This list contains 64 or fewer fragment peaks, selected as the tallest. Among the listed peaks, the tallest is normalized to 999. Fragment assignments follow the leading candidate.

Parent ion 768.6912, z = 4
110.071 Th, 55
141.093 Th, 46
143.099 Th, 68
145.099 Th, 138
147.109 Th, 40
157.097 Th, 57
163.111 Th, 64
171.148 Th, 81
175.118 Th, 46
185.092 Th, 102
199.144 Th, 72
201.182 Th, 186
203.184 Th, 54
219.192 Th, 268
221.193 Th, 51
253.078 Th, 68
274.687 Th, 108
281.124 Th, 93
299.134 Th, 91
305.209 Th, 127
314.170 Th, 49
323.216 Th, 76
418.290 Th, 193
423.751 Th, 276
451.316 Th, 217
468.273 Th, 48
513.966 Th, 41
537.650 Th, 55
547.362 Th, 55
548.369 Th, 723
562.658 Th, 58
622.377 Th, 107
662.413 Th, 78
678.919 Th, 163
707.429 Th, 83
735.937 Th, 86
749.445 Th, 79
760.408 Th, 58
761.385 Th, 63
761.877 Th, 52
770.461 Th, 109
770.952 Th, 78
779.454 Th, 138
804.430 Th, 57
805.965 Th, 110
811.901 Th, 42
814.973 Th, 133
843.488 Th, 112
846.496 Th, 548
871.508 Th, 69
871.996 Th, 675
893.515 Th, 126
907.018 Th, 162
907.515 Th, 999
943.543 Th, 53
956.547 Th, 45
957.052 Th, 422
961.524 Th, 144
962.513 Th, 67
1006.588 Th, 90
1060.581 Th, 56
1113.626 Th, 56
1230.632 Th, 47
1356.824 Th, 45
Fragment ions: 157.097 = int(PS-CO) | 171.148 = int(VV-CO) | 185.092 = int(PS) | 199.144 = int(VV) | 274.687 = y2++ | 281.124 = int(PSN-H2O) | 299.134 = int(PSN) | 305.209 = cleaved tag | 314.170 = int(VVD) | 423.751 = y5++ | 451.316 = y1+ | 468.273 = b1+ | 548.369 = y2+ | 622.377 = b5++ | 662.413 = y3+ | 678.919 = b6++ | 707.429 = b7++ | 735.937 = b8++ | 749.445 = y4+ | 770.461 = b9-H2O++ | 770.952 = b9-NH3++ | 779.454 = b9++ | 805.965 = b10-H2O++ | 814.973 = b10++ | 843.488 = b11++ | 846.496 = y5+ | 871.996 = b12++ | 907.515 = b13++ | 957.052 = b14++ | 961.524 = y6+ | 1006.588 = b15++ | 1060.581 = y7+ | 1113.626 = b17++ | 1356.824 = b6+
Call: (itraq8)-YK(itraq8)ETLLGGSAGGAVVVDPSNPK(itraq8)
Match confidence: confident, 99%
Calculated mass: 3070.7431 Da
Precursor error: -2.4 ppm
Explained intensity: 73%
Cleavages seen: 18 of 21
Observed mass: 3070.736 Da

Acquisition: Taxon: Penaeus vannamei. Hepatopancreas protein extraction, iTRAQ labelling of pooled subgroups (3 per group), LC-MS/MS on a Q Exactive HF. The sample: material: hepatopancreas; treatment: white spot syndrome virus infection; time: 12 h post infection. Digested with trypsin. MS used: Q Exactive HF.